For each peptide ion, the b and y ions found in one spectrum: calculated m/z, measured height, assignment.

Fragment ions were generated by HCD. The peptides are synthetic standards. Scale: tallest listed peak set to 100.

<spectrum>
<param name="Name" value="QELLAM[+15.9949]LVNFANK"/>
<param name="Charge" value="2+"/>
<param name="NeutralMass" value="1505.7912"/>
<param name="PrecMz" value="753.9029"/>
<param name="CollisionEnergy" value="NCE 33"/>
<mzs>147.113 258.108 261.156 332.193 371.193 403.232 476.750 479.261 484.277 512.268 555.314 568.810 593.304 692.373 702.349 805.457 815.433 914.502 952.492 1023.529 1136.613 1249.697</mzs>
<intensities>20 100 55 32 95 4 4 38 10 5 6 2 79 54 5 56 5 2 46 78 33 19</intensities>
<ann>"y1" "b2" "y2" "y3" "b3" "y7^2" "y8^2" "y4" "b4" "y9^2" "b5" "y10^2" "y5" "y6" "b6" "y7" "b7" "b8" "y8" "y9" "y10" "y11"</ann>
</spectrum>

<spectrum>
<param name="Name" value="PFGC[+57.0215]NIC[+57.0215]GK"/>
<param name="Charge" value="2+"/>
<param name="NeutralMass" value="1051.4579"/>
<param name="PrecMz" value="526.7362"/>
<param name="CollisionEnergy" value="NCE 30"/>
<mzs>147.113 204.134 245.128 302.150 364.165 477.249 478.210 576.224 591.292 689.308 751.323 808.344 955.412</mzs>
<intensities>20 13 18 5 32 8 5 5 10 6 9 100 65</intensities>
<ann>"y1" "y2" "b2" "b3" "y3" "y4" "y8^2" "b5" "y5" "b6" "y6" "y7" "y8"</ann>
</spectrum>

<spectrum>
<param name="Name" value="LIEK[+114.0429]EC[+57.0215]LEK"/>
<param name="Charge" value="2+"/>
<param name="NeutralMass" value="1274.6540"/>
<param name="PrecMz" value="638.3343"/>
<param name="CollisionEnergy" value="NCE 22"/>
<mzs>147.113 227.175 276.155 356.218 389.239 460.729 525.250 549.270 581.792 598.356 678.313 727.398 887.429 920.451 1000.513 1049.493 1129.556 1162.577</mzs>
<intensities>12 37 9 11 5 2 68 10 35 11 23 9 3 29 8 100 17 4</intensities>
<ann>"y1" "b2" "y2" "b3" "y3" "y6^2" "y7^2" "y4" "y8^2" "b4" "y5" "b5" "b6" "y6" "b7" "y7" "b8" "y8"</ann>
</spectrum>

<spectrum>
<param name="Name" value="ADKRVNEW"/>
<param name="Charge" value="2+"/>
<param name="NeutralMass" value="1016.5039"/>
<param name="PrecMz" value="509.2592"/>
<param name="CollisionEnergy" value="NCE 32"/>
<mzs>187.071 205.097 285.672 334.140 342.693 407.214 416.227 448.183 471.267 473.741 570.336 684.379 703.352 813.421 831.447 946.474</mzs>
<intensities>12 57 2 2 5 40 100 1 19 24 13 34 22 61 41 11</intensities>
<ann>"b2" "y1" "b5^2" "y2" "b6^2" "b7^2" "y6^2" "y3" "b4" "y7^2" "b5" "b6" "y5" "b7" "y6" "y7"</ann>
</spectrum>

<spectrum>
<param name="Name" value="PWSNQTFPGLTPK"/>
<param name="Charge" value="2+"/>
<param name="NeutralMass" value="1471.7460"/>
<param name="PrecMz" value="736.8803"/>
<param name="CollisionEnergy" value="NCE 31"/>
<mzs>147.113 244.166 284.139 345.213 371.171 485.214 515.319 612.372 613.273 688.354 714.321 759.440 860.488 861.389 988.546 1015.463 1102.589 1128.547 1189.621 1229.595 1375.700</mzs>
<intensities>22 100 92 32 22 11 5 86 14 7 6 25 33 8 12 4 19 5 77 7 9</intensities>
<ann>"y1" "y2" "b2" "y3" "b3" "b4" "y5" "y6" "b5" "y12^2" "b6" "y7" "y8" "b7" "y9" "b9" "y10" "b10" "y11" "b11" "y12"</ann>
</spectrum>